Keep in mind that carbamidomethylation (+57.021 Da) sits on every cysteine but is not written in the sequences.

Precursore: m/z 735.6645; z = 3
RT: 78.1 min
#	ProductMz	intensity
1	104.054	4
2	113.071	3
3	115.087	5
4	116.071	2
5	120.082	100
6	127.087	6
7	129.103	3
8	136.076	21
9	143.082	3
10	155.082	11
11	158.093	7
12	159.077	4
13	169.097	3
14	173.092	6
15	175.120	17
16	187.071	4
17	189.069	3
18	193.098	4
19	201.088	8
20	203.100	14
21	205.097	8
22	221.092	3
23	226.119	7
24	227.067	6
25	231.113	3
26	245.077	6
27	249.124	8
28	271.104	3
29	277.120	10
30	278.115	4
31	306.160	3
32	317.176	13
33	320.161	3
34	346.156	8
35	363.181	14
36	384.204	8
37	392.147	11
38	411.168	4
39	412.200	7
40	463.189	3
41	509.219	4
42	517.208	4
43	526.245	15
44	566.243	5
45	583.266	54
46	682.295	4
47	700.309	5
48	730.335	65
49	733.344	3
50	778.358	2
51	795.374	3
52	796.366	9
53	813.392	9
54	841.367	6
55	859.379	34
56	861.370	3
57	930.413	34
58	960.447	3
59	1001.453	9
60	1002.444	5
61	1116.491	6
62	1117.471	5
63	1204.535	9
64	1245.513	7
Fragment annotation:
y1 175.120
y2 306.160
y3 363.181
y4 526.245
y5 583.266
y6 730.335
y7 859.379
y8 930.413
y9 1001.453
y10 1116.491
y11 1245.513
b2 155.082
b3 226.119
b4 412.200
b7 700.309
b8 813.392
b11 1204.535
y1-NH3 158.093
y3-NH3 346.156
y4-NH3 509.219
y5-NH3 566.243
y7-H2O 841.367
b7-H2O 682.295
b8-H2O 795.374
b8-NH3 796.366
a2 127.087
a4 384.204
int. AA-CO 115.087
int. AA 143.082
int. DA-CO 159.077
int. PA 169.097
int. AE-CO 173.092
int. DA 187.071
int. GM 189.069
int. GY-CO 193.098
int. AE 201.088
int. FG 205.097
int. GY 221.092
int. ED-H2O 227.067
int. ED 245.077
int. FE-CO 249.124
int. FE 277.120
int. GYG 278.115
int. FED 392.147
imm(M) 104.054
imm(F) 120.082
imm(Y) 136.076
What it could be:
* GPAWSNSLFEDAAEFGYGMR (99%)
Mods: none; Elemental formula: C99H137N25O31S; Matched intensity: 88%; Bonds covered: 16 of 19; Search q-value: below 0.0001; Precursor neutral mass: 2203.972 Da; Residues whose order the peaks leave open: G1-P2, S5-S7

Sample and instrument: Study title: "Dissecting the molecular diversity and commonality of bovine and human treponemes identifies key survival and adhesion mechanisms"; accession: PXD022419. Sample conditions: material: cell pellet. Enzyme: trypsin. Instrument: Q Exactive.